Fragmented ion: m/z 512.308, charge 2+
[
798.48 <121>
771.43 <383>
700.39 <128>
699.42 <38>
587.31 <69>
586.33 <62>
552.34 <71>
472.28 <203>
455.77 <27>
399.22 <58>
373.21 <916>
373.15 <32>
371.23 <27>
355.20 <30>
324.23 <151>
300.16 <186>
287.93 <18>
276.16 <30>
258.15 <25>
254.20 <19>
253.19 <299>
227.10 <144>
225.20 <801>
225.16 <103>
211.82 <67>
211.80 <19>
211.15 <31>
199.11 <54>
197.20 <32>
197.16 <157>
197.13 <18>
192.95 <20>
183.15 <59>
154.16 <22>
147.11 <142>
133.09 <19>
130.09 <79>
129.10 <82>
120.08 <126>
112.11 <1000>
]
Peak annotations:
147.11,y1 +K
276.16,y2 +E
373.21,y3 +P
472.28,y4 +V
587.31,y5 +D
700.39,y6 +L
771.43,y7 +A
253.19,b2 +[+26.0157]-IL
324.23,b3 +A
552.34,b5 +LD
129.10,y1-H2O
130.09,y1-NH3
258.15,y2-H2O
355.20,y3-H2O
112.11,a1
225.20,a2
197.13,internal-VP
199.11,internal-PE-CO
227.10,internal-PE
300.16,internal-ALD
399.22,internal-ALDV
Candidate sequences:
1) [+26.0157]-ILALDVPEK [85%]
Mods: an acetaldehyde adduct on the N-terminus; Monoisotopic mass: 1022.6012 Da; Matched intensity: 83%; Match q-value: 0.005; From protein: 4-hydroxybutyrate dehydrogenase (4-hydroxybutanoate:NAD+ oxidoreductase) (4hbD, Q185L3); Residues the ladder does not order: I1-L2

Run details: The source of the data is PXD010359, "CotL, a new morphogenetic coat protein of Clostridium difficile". The sample was sourced from Clostridioides difficile 630. Sample details: strain: 630; material: spores; extract: total spore proteins, urea 8 M. Proteolysis: trypsin. Precursors were fragmented using HCD; instrument: Q Exactive HF.